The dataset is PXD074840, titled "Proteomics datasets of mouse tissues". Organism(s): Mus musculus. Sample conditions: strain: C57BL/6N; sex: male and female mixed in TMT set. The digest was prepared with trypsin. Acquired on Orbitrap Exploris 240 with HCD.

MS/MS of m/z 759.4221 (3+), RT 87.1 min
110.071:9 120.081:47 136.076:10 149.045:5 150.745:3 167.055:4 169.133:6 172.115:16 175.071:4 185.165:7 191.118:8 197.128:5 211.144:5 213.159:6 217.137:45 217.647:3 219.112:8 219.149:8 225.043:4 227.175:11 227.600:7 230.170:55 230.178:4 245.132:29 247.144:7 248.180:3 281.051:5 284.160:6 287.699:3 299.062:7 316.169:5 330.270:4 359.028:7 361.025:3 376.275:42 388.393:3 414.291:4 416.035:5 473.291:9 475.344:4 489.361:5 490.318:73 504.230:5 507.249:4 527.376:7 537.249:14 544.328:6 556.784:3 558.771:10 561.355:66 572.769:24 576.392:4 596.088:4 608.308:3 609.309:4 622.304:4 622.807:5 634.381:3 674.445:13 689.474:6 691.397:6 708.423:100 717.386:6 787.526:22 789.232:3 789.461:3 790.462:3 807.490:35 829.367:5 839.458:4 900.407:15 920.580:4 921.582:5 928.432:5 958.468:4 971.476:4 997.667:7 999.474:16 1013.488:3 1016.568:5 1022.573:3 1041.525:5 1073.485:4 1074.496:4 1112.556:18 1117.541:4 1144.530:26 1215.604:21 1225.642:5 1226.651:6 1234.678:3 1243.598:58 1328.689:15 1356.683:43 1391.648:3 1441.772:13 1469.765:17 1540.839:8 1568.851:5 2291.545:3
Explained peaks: [(376.28, "y1+ +K(tmt)"), (490.32, "y2+ +N"), (561.36, "y3+ +A"), (708.42, "y4+ +F"), (807.49, "y5+ +V"), (920.58, "y6+ +L"), (1016.57, "y16++"), (245.13, "b2+ +ML"), (316.17, "b3+ +A"), (958.47, "b8+"), (1073.49, "b9+ +D"), (537.25, "b9++"), (1144.53, "b10+ +A"), (572.77, "b10++"), (1243.60, "b11+ +V"), (622.30, "b11++"), (1356.68, "b12+ +L"), (1469.77, "b13+ +L"), (473.29, "y2-NH3+"), (544.33, "y3-NH3+"), (691.40, "y4-NH3+"), (790.46, "y5-NH3+"), (217.14, "a2+"), (1215.60, "a11+"), (1328.69, "a12+"), (1441.77, "a13+"), (185.17, "int VL-CO"), (191.12, "int FA-CO"), (213.16, "int VL"), (219.11, "int FA"), (219.15, "int VF-CO"), (227.18, "int LL"), (247.14, "int VF"), (120.08, "imm F"), (230.17, "tag ion"), (622.81, "b11++ 13C"), (1074.50, "b9+ 13C")]
Proposed peptide: MLAEDELRDAVLLVFANK(tmt) [secure]
PTMs: a TMT 6/10/11-plex tag on K18
Molecular formula: C99[13C]4H171N24[15N]O30S
Explained intensity: 69%
Bonds covered: 12 of 17
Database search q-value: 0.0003
Measured neutral mass: 2275.244 Da